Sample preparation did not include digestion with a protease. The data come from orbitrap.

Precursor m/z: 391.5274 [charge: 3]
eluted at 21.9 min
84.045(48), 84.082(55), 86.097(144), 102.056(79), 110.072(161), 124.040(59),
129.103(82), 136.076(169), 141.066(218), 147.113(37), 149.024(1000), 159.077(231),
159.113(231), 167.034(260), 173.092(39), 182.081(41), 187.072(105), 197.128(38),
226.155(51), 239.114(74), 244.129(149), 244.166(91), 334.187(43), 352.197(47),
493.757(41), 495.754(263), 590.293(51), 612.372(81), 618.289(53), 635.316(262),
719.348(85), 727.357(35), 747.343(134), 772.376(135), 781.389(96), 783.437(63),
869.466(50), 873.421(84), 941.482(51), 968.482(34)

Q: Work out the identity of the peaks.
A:
- 84.045: immonium E-H2O
- 84.082: immonium K-NH3
- 86.097: immonium L/I
- 102.056: immonium E
- 110.072: immonium H
- 136.076: immonium Y
- 159.077: a2
- 182.081: y1
- 187.072: b2
- 334.187: int(ITH-H2O)
- 352.197: int(ITH)
- 493.757: y8^2+
- 618.289: y5-NH3
- 635.316: b6
- 772.376: y6
- 873.421: y7

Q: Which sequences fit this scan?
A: GEITHPKNNY - 99%

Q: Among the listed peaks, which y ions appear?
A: y1, y6, y7 and y8.